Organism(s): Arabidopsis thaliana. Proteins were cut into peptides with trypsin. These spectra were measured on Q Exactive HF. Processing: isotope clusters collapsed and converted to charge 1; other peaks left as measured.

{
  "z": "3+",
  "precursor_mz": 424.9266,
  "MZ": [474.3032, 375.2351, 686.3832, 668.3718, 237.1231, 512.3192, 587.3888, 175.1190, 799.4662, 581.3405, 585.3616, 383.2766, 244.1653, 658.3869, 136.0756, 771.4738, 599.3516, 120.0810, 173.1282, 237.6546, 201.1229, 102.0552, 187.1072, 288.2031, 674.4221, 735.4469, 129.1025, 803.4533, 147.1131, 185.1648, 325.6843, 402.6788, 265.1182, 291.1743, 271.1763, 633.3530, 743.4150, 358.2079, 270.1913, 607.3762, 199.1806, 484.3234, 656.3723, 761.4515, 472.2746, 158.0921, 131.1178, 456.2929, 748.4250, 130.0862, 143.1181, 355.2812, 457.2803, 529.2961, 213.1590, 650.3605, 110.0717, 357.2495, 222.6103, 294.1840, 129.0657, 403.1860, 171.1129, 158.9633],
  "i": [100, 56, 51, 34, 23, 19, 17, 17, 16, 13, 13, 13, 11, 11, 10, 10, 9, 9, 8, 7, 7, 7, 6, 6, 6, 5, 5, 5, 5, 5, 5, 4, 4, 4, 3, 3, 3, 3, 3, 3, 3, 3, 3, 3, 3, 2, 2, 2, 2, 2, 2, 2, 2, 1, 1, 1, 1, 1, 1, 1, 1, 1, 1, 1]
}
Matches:
  RLIESSIVSIR	99%
PTMs: none
Elemental formula: C55H101N17O17
Theoretical neutral mass: 1271.7561 Da
Error: +1.4 ppm
Order taken from the database: R1-L2
Marked peaks: 102.0552 -> imm E; 158.0921 -> y1-NH3; 173.1282 -> int. SI-CO; 175.1190 -> y1; 185.1648 -> int. IV-CO; 187.1072 -> int. VS; 201.1229 -> int. SI; 213.1590 -> int. IV; 237.6546 -> y4^2+; 270.1913 -> b2; 271.1763 -> y2-NH3; 288.2031 -> y2; 291.1743 -> b5-H2O^2+; 355.2812 -> a3; 358.2079 -> y3-NH3; 375.2351 -> y3; 383.2766 -> b3; 456.2929 -> y4-H2O; 457.2803 -> y4-NH3; 474.3032 -> y4; 484.3234 -> a4; 512.3192 -> b4; 581.3405 -> b5-H2O; 587.3888 -> y5; 599.3516 -> b5; 658.3869 -> a6; 668.3718 -> b6-H2O; 674.4221 -> y6; 686.3832 -> b6; 761.4515 -> y7; 771.4738 -> a7; 799.4662 -> b7